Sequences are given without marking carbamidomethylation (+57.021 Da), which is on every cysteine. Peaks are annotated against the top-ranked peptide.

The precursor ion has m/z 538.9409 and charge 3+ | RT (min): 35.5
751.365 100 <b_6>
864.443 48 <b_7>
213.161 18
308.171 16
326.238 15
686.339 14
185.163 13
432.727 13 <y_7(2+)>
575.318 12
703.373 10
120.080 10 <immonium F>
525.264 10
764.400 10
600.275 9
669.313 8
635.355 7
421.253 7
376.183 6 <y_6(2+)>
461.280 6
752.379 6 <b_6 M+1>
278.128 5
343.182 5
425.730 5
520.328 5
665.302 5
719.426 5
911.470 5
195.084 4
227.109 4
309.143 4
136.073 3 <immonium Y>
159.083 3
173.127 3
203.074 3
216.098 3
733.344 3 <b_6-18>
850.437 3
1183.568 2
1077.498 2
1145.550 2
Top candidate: LYVEVM(+15.99)LSCPLFK (prob. 30%); alternatively SEEEFVHINNKLR (prob. 10%)
Neutral mass: 1613.801 Da

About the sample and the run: Enzyme used for proteolysis: trypsin.